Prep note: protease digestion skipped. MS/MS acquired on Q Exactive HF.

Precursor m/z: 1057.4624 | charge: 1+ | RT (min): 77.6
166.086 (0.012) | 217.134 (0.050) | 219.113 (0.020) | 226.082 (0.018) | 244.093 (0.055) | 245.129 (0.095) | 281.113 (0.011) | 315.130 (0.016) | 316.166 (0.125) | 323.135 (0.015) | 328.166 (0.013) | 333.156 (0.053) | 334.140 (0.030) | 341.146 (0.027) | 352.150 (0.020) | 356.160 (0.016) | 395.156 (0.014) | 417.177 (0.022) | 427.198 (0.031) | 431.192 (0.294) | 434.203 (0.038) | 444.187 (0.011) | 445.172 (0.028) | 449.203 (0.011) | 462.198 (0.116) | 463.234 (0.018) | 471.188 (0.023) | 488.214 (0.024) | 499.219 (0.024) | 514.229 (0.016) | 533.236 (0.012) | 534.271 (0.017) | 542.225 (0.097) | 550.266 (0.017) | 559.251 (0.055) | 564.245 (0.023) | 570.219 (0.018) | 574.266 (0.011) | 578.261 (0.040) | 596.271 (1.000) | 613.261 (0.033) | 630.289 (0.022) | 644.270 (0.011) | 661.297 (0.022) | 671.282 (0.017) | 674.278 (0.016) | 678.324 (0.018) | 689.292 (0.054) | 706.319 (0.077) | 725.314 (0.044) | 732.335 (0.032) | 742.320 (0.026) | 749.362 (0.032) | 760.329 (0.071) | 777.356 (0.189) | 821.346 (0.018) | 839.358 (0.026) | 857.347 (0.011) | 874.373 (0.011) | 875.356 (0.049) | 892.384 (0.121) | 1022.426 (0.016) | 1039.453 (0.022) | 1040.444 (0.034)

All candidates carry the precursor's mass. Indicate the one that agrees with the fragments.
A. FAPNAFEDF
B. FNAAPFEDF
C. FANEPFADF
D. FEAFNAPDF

FANEPFADF, listed as C. b and y ions with a match: 7 for A, 6 for B, 14 for C and 5 for D.

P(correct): 99%
Ions assigned:
166.086	y1
217.134	int. PF-28
219.113	b2
226.082	int. NE-18
244.093	int. NE
245.129	int. PF
281.113	y2
315.130	int. ANE
316.166	int. PFA
323.135	int. NEP-18
333.156	b3
334.140	y3-18
341.146	int. NEP
352.150	y3
431.192	int. PFAD
434.203	a4
444.187	b4-18
445.172	b4-17
462.198	b4
488.214	int. NEPF
499.219	y4
542.225	b5-17
559.251	b5
578.261	y5-18
596.271	y5
678.324	a6
689.292	b6-17
706.319	b6
725.314	y6
749.362	a7
760.329	b7-17
777.356	b7
821.346	y7-18
839.358	y7
874.373	b8-18
875.356	b8-17
892.384	b8
1039.453	precursor-18
1040.444	precursor-17